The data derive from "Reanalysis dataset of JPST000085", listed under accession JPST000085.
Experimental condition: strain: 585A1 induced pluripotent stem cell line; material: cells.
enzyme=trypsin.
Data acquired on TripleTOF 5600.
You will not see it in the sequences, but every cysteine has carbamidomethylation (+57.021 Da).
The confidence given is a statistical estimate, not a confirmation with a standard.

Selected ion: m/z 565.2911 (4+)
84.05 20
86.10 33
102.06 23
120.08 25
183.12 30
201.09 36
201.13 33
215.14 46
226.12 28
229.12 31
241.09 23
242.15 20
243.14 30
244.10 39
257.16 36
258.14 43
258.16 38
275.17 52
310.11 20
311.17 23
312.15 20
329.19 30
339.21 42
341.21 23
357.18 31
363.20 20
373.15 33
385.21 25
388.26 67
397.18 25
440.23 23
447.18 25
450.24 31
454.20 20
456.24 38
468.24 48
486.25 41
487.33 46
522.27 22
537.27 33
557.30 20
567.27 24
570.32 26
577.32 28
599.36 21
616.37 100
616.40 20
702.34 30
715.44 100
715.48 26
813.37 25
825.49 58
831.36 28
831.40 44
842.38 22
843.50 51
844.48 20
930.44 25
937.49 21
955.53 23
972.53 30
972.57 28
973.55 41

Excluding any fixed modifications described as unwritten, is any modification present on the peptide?
None.

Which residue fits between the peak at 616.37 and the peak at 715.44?
Gap: 99.07 | Match: valine (V) | Residue mass: 99.07

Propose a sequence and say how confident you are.
EAALTSEEVGADLEQVEVLQK
Reliability: 99%
Could also be: n/a

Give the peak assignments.
86.10	imm(L/I)
201.09	b2
242.15	internal-LQ
244.10	internal-GAD
257.16	y2-18
258.14	y2-17
275.17	y2
357.18	internal-EQV
385.21	b4
388.26	y3
447.18	internal-TSEE
468.24	b5-18
486.25	b5
487.33	y4
616.37	y5
702.34	b7
715.44	y6
813.37	b8-18
825.49	y7-18
831.36	b8
843.50	y7
930.44	b9
937.49	y17^2
972.53	y8

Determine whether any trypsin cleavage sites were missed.
No site was missed.

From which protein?
Spectrin alpha chain, non-erythrocytic 1 (SPTAN1, Q13813), residues 1111 to 1131.

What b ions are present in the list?
b2, b4, b5, b7, b8 and b9.